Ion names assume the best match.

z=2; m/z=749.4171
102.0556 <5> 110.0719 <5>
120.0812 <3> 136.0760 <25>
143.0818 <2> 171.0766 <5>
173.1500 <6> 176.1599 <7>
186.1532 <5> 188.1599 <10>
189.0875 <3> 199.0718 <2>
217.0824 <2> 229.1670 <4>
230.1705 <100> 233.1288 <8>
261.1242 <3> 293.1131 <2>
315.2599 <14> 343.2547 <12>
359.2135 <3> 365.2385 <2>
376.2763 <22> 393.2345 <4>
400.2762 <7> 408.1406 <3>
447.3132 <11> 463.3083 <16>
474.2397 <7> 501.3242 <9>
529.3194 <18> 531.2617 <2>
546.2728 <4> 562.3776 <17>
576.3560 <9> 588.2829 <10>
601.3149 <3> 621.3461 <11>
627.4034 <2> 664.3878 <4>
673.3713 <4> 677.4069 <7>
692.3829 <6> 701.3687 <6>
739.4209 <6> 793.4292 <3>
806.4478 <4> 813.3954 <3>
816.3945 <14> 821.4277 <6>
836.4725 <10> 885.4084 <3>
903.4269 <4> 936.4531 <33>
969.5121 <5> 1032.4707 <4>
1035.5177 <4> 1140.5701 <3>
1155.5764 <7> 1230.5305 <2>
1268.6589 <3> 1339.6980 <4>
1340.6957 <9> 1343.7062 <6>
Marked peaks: 230.1705 (cleaved tag) | 936.4531 (b6) | 136.0760 (Y immonium) | 376.2763 (y1) | 529.3194 (b3) | 562.3776 (y3) | 463.3083 (y2) | 315.2599 (a1) | 343.2547 (b1) | 501.3242 (a3) | 400.2762 (b2) | 1155.5764 (y8) | 677.4069 (y4) | 692.3829 (b4) | 821.4277 (b5) | 102.0556 (E immonium) | 969.5121 (y6) | 806.4478 (y5) | 664.3878 (a4) | 1035.5177 (b7) | 793.4292 (a5) | 408.1406 (int(YED))
Likeliest peptide: (tmt)-LGEYEDVSK(tmt)
ID confidence: confident, 99%
Other contenders: nothing close
Modified residues: a TMT 6/10/11-plex tag on the N-terminus and a TMT 6/10/11-plex tag on K9 | Chemical formula: C61[13C]8H110N12[15N]2O22 | Calculated monoisotopic mass: 1496.8128 Da | Error: +4.6 ppm | Cleavages seen: 8 of 8 | Source protein: Tubulin-folding cofactor B (Tbcb, Q9D1E6) | Taxon: Mus musculus | Observed mass: 1496.820 Da | Stretches of unproven order: none

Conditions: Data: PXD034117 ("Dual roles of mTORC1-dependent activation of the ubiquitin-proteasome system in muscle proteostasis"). Sample species: Mus musculus. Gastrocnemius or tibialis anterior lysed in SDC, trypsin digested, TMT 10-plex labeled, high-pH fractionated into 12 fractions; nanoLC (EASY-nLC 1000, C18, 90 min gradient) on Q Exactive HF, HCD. Sample conditions: material: skeletal muscle. Proteolytic enzyme: trypsin. Recorded on Q Exactive HF.